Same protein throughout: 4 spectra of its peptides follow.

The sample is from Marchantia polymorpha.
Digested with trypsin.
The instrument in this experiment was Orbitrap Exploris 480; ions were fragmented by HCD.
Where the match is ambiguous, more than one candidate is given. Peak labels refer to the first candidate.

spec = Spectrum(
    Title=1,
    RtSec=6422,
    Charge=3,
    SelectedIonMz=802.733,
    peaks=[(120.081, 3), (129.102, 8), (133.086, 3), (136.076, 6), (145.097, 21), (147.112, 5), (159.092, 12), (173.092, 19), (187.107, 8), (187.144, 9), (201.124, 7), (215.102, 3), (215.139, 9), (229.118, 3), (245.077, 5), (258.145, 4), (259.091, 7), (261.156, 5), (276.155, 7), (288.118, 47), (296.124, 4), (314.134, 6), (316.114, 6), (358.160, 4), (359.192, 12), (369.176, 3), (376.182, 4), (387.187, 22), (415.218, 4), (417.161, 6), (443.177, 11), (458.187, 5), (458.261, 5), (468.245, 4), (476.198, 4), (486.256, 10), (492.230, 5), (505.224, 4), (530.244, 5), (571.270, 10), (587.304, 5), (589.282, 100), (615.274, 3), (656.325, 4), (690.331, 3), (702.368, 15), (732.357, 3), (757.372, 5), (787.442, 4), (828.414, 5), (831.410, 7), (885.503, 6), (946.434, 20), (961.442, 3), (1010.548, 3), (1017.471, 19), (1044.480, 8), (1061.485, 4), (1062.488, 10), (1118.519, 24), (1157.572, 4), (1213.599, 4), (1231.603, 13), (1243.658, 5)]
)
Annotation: 129.102: y1-H2O, 145.097: a2, 147.112: y1, 173.092: b2, 187.107: internal-DV-CO, 187.144: internal-TI-CO, 201.124: internal-VT, 215.102: internal-DV, 215.139: internal-TI, 245.077: internal-DE, 258.145: y2-H2O, 259.091: internal-EE, 276.155: y2, 288.118: b3, 296.124: internal-PSE-H2O, 314.134: internal-PSE, 316.114: internal-ADE, 358.160: internal-DEI, 359.192: a4, 369.176: b4-H2O, 387.187: b4, 415.218: internal-DVVT, 417.161: internal-TADE, 443.177: internal-PSEE, 458.261: a5, 468.245: b5-H2O, 486.256: b5, 492.230: y4, 571.270: y5-H2O, 587.304: b6, 589.282: y5, 656.325: b7-H2O, 702.368: y6, 757.372: b8-H2O, 828.414: b9-H2O, 831.410: y7, 946.434: y8, 961.442: b10, 1017.471: y9, 1044.480: b11-H2O, 1062.488: b11, 1118.519: y10, 1157.572: b12-H2O, 1213.599: y11-H2O, 1231.603: y11
Top candidate: TADVVTSTADTILTADEIPSEEK, confident, 99%

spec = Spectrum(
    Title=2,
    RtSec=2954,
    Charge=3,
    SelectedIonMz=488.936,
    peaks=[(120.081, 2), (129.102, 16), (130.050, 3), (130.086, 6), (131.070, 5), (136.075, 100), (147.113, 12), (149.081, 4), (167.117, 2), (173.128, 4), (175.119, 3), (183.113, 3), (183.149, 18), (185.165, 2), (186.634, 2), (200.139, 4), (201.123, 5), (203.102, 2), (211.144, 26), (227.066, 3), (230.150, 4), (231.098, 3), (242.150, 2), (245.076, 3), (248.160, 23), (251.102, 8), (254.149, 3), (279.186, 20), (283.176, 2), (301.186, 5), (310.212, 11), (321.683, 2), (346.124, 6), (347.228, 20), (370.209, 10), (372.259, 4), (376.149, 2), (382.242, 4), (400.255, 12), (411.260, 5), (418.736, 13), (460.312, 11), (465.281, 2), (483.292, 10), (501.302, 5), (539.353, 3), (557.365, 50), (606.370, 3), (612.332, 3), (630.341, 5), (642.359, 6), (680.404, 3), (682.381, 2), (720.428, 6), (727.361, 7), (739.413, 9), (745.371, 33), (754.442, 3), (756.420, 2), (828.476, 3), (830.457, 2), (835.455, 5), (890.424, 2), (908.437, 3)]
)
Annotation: 129.102: y1-H2O, 130.086: y1-NH3, 136.075: immonium Y, 147.113: y1, 173.128: internal-TV-CO, 183.113: b2-NH3, 183.149: internal-PL-CO, 200.139: b2, 201.123: internal-TV, 203.102: internal-TE-CO, 211.144: internal-PL, 227.066: internal-ED-H2O, 230.150: y2-H2O, 231.098: internal-TE, 242.150: b5-H2O^2, 245.076: internal-ED, 248.160: y2, 279.186: y5^2, 283.176: b3-H2O, 301.186: b3, 310.212: internal-PLV, 346.124: internal-TED, 347.228: y3, 372.259: a4, 376.149: internal-DYP, 382.242: b4-H2O, 400.255: b4, 411.260: internal-PLVT, 460.312: y4, 483.292: b5-H2O, 501.302: b5, 539.353: y5-H2O, 557.365: y5, 612.332: b6-H2O, 630.341: b6, 720.428: y6, 727.361: b7-H2O, 745.371: b7, 835.455: y7, 890.424: b8-H2O, 908.437: b8
Top candidate: KATVTEDYPLVTK, confident, 99%

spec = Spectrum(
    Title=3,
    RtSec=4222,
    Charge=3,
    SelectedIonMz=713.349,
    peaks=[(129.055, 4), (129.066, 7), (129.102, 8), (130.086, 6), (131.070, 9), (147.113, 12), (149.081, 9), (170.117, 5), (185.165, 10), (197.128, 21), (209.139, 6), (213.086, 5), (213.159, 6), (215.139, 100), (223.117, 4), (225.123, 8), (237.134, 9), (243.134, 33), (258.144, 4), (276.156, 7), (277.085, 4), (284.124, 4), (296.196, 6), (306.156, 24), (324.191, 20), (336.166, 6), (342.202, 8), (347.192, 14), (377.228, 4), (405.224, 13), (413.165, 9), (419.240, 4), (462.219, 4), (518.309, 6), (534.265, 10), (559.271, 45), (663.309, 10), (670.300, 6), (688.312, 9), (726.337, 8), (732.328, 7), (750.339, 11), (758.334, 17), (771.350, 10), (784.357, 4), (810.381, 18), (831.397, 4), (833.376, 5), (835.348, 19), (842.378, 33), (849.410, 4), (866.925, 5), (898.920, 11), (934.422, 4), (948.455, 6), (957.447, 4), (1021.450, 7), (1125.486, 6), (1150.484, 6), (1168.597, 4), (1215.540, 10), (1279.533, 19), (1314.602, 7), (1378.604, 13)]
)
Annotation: 129.102: y1-H2O, 130.086: y1-NH3, 147.113: y1, 185.165: internal-IV-CO, 209.139: internal-HV-CO, 213.086: internal-PD, 213.159: internal-IV, 215.139: a2, 225.123: b2-H2O, 237.134: internal-HV, 243.134: b2, 258.144: y2-H2O, 276.156: y2, 277.085: internal-M[Oxidation]E, 284.124: internal-PDA, 306.156: internal-PAH, 324.191: b3-H2O, 342.202: b3, 347.192: y3, 405.224: internal-PAHV, 413.165: internal-EPDA, 419.240: internal-LPAH, 462.219: y4, 534.265: internal-PAHVE, 559.271: y5, 663.309: internal-PAHVEE, 670.300: y6-H2O, 688.312: y6, 726.337: y13-CH4SO^2, 758.334: y13^2, 771.350: y7-CH4SO, 810.381: y15-CH4SO^2, 833.376: y15-H2O^2, 835.348: y7, 842.378: y15^2, 866.925: y16-CH4SO^2, 898.920: y16^2, 934.422: y8, 948.455: y17^2, 957.447: y9-CH4SO, 1021.450: y9, 1150.484: y10, 1215.540: y11-CH4SO, 1279.533: y11, 1314.602: y12-CH4SO, 1378.604: y12
Top candidate: EIVLPAHVEESVM[Oxidation]EPDAEK, confident, 99%

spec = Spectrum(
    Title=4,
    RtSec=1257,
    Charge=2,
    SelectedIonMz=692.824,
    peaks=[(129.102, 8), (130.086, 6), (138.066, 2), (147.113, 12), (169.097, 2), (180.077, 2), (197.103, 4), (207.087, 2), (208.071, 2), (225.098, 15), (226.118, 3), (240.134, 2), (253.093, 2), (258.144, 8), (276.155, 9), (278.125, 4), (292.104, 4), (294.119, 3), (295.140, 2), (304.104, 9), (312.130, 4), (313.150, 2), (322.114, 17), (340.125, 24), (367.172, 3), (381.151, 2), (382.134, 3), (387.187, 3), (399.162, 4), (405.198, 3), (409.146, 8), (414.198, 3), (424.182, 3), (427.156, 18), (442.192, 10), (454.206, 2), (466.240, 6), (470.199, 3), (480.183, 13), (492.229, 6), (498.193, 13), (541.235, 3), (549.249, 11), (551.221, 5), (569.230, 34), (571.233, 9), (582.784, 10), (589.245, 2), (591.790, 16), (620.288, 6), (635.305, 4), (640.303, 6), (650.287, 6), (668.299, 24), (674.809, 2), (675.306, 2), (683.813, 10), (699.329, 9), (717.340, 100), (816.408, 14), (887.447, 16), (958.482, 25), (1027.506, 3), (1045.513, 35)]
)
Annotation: 129.102: y1-H2O, 130.086: y1-NH3, 147.113: y1, 169.097: internal-PA, 197.103: internal-SH-CO, 207.087: internal-SH-H2O, 225.098: internal-SH, 226.118: internal-PAG, 258.144: y2-H2O, 276.155: y2, 312.130: a3, 313.150: internal-PAGS, 322.114: b3-H2O, 340.125: b3, 367.172: internal-HSAA, 387.187: y3-H2O, 399.162: a4, 405.198: y3, 409.146: b4-H2O, 427.156: b4, 442.192: internal-PAGSE, 470.199: a5, 480.183: b5-H2O, 492.229: y4, 498.193: b5, 541.235: a6, 549.249: y5, 551.221: b6-H2O, 569.230: b6, 571.233: internal-PAGSEE, 582.784: y12-H2O^2, 591.790: y12^2, 620.288: y6, 635.305: y13^2, 640.303: a7, 650.287: b7-H2O, 668.299: b7, 683.813: prec-H2O^2, 699.329: y7-H2O, 717.340: y7, 816.408: y8, 887.447: y9, 958.482: y10, 1027.506: y11-H2O, 1045.513: y11
Top candidate: DSHSAAVPAGSEEK, fairly confident, 90%

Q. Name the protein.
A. Uncharacterized protein (AXG93_2381s1380, A0A176VQ56).